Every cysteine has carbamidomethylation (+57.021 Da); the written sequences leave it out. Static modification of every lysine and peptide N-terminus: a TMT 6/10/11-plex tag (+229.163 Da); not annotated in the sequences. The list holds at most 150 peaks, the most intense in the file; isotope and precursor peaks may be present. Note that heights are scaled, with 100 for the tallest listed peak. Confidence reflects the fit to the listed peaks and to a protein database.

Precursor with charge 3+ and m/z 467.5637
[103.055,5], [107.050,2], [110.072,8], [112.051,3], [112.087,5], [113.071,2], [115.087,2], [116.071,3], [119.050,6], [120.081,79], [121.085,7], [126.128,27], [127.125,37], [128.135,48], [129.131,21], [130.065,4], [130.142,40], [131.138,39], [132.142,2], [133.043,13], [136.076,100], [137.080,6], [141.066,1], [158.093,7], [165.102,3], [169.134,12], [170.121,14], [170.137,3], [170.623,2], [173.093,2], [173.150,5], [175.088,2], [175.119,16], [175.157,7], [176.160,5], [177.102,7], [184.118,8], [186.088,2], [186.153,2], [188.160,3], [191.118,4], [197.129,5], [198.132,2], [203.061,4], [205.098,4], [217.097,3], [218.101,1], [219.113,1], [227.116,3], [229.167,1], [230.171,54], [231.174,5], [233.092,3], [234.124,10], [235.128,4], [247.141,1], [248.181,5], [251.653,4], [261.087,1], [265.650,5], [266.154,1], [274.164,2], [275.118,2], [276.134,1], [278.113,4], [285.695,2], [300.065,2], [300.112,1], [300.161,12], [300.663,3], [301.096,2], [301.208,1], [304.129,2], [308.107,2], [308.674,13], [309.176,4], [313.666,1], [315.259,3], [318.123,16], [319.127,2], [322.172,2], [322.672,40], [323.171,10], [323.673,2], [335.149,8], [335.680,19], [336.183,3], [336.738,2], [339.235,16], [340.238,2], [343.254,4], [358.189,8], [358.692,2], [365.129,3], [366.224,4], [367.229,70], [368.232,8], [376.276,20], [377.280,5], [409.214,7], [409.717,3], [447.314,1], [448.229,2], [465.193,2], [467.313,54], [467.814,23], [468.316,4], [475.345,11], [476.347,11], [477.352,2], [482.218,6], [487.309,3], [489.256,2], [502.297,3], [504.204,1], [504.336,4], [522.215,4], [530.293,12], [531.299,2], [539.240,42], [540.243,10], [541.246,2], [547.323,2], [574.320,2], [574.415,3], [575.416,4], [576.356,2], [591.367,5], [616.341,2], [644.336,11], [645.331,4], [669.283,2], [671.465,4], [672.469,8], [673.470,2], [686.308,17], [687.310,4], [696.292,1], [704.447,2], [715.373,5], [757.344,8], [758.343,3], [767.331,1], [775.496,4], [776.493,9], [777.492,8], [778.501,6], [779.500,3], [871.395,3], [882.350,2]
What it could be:
- HYNAFGFCR	99%
Modified residues: only the fixed ones
Molecular formula: C61[13C]4H90N17[15N]O15S
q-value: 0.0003
Taxon: Felis catus
What each peak is:
110.072  imm(H)
112.087  imm(R-NH3)
120.081  imm(F)
121.085  imm(F) iso1
126.128  reporter
127.125  reporter
128.135  reporter
129.131  reporter
130.142  reporter
131.138  reporter
132.142  reporter iso1
133.043  imm(C(cam))
136.076  imm(Y)
137.080  imm(Y) iso1
158.093  y1-NH3
175.119  y1
177.102  int FG-CO
184.118  b1²⁺
186.088  int NA
191.118  int AF-CO
205.098  int FG
219.113  int AF
230.171  tag ion
231.174  tag ion iso1
265.650  b2²⁺
266.154  b2²⁺ iso1
276.134  int AFG
278.113  int YN
308.107  int FC
313.666  b3-H2O²⁺
318.123  y2-NH3
319.127  y2-NH3 iso1
322.672  b3²⁺
323.171  b3²⁺ iso1
323.673  b3²⁺ iso2
335.149  y2
339.235  a1
340.238  a1 iso1
358.189  b4²⁺
358.692  b4²⁺ iso1
365.129  int GFC
367.229  b1
368.232  b1 iso1
465.193  y3-NH3
482.218  y3
502.297  a2
522.215  y4-NH3
530.293  b2
531.299  b2 iso1
539.240  y4
540.243  y4 iso1
541.246  y4 iso2
616.341  a3
644.336  b3
669.283  y5-NH3
686.308  y5
687.310  y5 iso1
715.373  b4
757.344  y6
758.343  y6 iso1
871.395  y7

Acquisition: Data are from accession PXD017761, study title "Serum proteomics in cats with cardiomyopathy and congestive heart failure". The sample was taken from Felis catus. Sample conditions: material: serum. Digestion: trypsin. Data acquired on Q Exactive.